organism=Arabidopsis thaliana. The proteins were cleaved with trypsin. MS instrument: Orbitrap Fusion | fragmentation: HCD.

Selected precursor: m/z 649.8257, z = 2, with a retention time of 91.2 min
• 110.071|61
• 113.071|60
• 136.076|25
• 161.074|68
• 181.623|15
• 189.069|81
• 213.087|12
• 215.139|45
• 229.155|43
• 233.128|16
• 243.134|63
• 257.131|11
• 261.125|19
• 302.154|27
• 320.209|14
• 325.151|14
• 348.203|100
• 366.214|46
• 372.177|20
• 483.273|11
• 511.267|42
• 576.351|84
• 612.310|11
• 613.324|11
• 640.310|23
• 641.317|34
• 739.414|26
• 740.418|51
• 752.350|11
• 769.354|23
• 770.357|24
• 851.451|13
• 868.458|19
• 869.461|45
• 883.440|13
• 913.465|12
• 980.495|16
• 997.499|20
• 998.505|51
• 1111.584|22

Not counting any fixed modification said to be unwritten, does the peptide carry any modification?
No, none.

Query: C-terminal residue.
Residue: leucine or isoleucine (L/I).

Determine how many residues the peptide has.
Number of residues: 11.

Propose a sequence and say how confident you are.
GMLEEYPLHPL
P(correct): 0.99
Competing matches: none in contention

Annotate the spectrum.
348.203  y3-H2O
576.351  y5
189.069  b2
161.074  a2
243.134  internal LE
110.071  H immonium
366.214  y3
215.139  internal LE-CO
229.155  y2
511.267  internal YPLH
641.317  p-NH3 2+
302.154  b3
739.414  y6
136.076  Y immonium
997.499  y8
372.177  internal LEE
868.458  y7
261.125  internal YP
233.128  internal YP-CO
612.310  y10-H2O 2+

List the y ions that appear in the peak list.
y2, y3, y5, y6, y7 and y8.

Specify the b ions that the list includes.
b2 and b3.

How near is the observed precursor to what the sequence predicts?
That is an error of -0.6 ppm, since the calculated m/z is 649.8261.

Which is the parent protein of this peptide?
Tetratricopeptide repeat (TPR)-like superfamily protein (AN1_LOCUS497, A0A654E862), residues 127 to 137 (shared; other genes: 2).